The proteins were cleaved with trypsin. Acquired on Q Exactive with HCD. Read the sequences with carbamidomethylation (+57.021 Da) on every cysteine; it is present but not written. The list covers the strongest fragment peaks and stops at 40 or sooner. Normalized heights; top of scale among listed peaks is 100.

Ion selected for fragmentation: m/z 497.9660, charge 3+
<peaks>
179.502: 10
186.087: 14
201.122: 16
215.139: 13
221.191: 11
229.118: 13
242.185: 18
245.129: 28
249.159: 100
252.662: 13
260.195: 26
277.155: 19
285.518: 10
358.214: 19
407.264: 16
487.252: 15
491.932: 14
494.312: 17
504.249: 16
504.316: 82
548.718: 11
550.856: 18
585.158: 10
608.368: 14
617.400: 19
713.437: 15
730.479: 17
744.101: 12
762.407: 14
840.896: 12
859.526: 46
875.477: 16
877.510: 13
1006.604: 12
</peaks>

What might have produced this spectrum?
{"YIDLKEILPFIK": "99%"}

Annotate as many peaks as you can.
260.195 y2 | 407.264 y3 | 504.316 y4 | 252.662 y4(2+) | 617.400 y5 | 730.479 y6 | 859.526 y7 | 494.312 y8(2+) | 550.856 y9(2+) | 608.368 y10(2+) | 277.155 b2 | 762.407 b6 | 875.477 b7 | 242.185 y2-H2O | 487.252 b4-H2O | 249.159 a2 | 201.122 int ID-CO | 229.118 int ID | 245.129 int PF | 358.214 int LPF